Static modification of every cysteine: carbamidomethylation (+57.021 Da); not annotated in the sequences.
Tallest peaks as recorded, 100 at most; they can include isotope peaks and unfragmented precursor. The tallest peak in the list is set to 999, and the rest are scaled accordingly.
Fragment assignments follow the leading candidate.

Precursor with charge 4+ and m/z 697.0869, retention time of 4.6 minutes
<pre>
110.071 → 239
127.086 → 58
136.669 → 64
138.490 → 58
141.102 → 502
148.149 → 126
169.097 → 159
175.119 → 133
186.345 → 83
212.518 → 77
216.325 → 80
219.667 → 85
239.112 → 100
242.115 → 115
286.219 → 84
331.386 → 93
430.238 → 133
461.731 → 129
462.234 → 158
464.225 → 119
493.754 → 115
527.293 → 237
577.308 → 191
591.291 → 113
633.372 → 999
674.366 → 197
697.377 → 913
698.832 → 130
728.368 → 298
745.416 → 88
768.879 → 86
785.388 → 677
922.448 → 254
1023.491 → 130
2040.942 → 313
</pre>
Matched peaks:
y9 785.388
a2 141.102
y24 2040.942
y8 728.368
y10 922.448
H immonium 110.071
y5 527.293
internal-PPQTHL 674.366
internal-PQTHL 577.308
b2 169.097
y4 430.238
y1 175.119
y11 1023.491
y16++ 698.832
y10++ 461.731
internal-PQTH 464.225
internal-PSG 242.115
b10++ 493.754
y13++ 591.291
internal-TH 239.112
Candidates:
- APPQTHLPSGASSGTGSASATHGGGSPPGTR (90%)
Error: +0.3 ppm; Matched intensity: 58%; Backbone bonds with an ion: 12 of 30; Precursor neutral mass: 2784.318 Da; Order not fixed by the main ion series: A1-P2, P3-L7, P8-G10, A11-T15, G16-A18, S19-A20, G24-S26, P28-T30

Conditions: Sample details: material: cells. The protein sample was treated with trypsin for digestion. Run on Orbitrap Fusion Lumos.